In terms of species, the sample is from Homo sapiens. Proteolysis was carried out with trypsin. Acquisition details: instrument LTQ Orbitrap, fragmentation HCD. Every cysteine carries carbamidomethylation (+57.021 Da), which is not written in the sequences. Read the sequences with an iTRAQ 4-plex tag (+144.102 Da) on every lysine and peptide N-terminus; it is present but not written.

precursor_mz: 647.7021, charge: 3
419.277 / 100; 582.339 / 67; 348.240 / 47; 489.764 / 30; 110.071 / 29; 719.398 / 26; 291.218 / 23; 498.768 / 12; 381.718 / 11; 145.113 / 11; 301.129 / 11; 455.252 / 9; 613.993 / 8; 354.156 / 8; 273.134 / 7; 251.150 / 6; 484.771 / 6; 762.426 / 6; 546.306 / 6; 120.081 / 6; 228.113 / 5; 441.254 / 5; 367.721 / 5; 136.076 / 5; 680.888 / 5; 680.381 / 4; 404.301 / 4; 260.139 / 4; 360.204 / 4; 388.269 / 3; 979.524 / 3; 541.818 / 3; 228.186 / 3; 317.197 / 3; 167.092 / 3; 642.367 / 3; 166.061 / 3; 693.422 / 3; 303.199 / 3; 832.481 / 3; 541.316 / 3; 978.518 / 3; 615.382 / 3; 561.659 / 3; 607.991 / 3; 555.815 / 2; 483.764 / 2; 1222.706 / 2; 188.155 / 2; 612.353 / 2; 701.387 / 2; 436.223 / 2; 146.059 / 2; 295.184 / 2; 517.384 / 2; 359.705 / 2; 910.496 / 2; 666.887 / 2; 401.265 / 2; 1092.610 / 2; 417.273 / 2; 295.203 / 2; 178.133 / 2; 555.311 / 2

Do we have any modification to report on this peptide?
No modification to report.

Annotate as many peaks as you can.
{"immonium H": 110.07, "immonium F": 120.08, "immonium Y": 136.08, "internal IH": 251.15, "b1": 260.14, "internal HY-28": 273.13, "y1": 291.22, "internal HY": 301.13, "b3(2+)": 317.20, "y2": 348.24, "y5(2+)": 360.20, "b4(2+)": 381.72, "y3-18": 401.27, "y3": 419.28, "b5(2+)": 455.25, "b6-18(2+)": 489.76, "b6(2+)": 498.77, "b7-18(2+)": 546.31, "b7(2+)": 555.31, "b7(2+) iso1": 555.82, "y4": 582.34, "b3-18": 615.38, "b9(2+)": 680.38, "b9(2+) iso1": 680.89, "y5": 719.40, "b4": 762.43, "y6": 832.48, "b6-18": 978.52, "b6-17": 979.52, "b7-17": 1092.61, "b8": 1222.71}

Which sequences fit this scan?
#1 DKTEFSIIHYAGK	0.99

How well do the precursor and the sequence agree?
With a calculated m/z of 647.6984, the error comes to +5.8 ppm.